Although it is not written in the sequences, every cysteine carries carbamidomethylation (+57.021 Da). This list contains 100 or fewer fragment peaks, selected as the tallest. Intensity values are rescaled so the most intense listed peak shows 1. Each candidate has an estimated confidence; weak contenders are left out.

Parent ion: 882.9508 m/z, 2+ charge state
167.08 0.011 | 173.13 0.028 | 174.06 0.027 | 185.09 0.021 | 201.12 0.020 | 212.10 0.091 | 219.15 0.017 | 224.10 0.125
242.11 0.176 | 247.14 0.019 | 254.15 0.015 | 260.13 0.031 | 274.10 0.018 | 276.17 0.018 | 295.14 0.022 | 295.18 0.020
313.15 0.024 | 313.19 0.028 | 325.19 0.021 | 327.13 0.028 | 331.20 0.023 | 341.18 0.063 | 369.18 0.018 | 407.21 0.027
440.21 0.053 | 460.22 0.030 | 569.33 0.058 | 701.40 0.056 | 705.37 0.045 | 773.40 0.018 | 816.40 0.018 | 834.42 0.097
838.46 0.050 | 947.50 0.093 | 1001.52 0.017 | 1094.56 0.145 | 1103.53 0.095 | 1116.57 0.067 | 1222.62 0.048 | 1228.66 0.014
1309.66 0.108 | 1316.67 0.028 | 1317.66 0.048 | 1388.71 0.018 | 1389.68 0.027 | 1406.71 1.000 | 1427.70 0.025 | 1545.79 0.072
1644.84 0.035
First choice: GTTVPSQFIENAIMTR
Estimated confidence: 99%
Mods: none | Elemental formula: C76H125N21O25S | Calculated monoisotopic mass: 1763.8876 Da | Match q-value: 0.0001 | Protein's organism: Trichoplusia ni | Measured neutral mass: 1763.887 Da | Order not shown by the fragments: G1-T3, N11-I13, T15-R16
Peaks accounted for:
276.17	y2
407.21	y3
705.37	y6
834.42	y7
947.50	y8
1094.56	y9
1222.62	y10
1309.66	y11
1406.71	y12
260.13	b3
816.40	y7-H2O
1388.71	y12-H2O
1389.68	y12-NH3
242.11	b3-H2O
341.18	b4-H2O
167.08	PS-H2O internal
173.13	TV-CO internal
185.09	PS internal
201.12	TV internal
295.14	PSQ-H2O internal
313.15	PSQ internal
460.22	PSQF internal

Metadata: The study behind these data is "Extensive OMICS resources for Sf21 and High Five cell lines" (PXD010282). Species in the dataset: Spodoptera frugiperda and Trichoplusia ni. Experimental condition: strain: High Five; material: cells; extract: tryptic peptides, high pH reversed-phase prefractionated; method: MaxQuant Andromeda peak list, HCD FTMS. Digestion: trypsin. These are deconvoluted peaks, so an ion of higher charge, the precursor included, can appear at its 1+ m/z.